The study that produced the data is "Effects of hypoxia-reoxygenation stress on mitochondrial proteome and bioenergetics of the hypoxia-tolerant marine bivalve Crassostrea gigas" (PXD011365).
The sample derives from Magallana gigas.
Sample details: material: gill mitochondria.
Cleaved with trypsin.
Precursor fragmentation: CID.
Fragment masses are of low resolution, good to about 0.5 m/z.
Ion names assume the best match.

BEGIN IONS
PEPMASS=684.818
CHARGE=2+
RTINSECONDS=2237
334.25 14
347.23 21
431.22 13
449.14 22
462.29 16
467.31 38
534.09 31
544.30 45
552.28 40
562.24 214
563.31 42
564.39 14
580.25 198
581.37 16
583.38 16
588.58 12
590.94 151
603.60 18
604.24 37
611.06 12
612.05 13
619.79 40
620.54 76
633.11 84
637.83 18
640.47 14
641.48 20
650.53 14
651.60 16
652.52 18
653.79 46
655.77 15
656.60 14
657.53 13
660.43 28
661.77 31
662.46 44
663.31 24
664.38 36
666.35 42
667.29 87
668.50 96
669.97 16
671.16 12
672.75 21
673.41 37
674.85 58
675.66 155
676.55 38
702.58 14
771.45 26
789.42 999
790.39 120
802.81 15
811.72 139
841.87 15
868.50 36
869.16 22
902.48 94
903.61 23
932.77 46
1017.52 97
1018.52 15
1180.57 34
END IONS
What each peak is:
- 347.23: y3
- 462.29: y4
- 789.42: y7
- 902.48: y8
- 1017.52: y9
- 1180.57: y10
- 590.94: y10^2+
- 467.31: b4
- 580.25: b5
- 771.45: y7-H2O
- 449.14: b4-H2O
- 562.24: b5-H2O
- 552.28: a5
- 675.66: precursor-H2O^2+
- 581.37: b5 M+1
- 790.39: y7 M+1
- 903.61: y8 M+1
- 1018.52: y9 M+1
Proposed peptides:
#1 TSYDLPETDTAR, confident
PTMs: none
Formula: C57H89N15O24
Share of listed intensity explained: 60%
Backbone bonds with an ion: 6 of 11
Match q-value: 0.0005
Precursor neutral mass: 1367.621 Da
Order taken from the database: T1-S2, P6-T8, T10-R12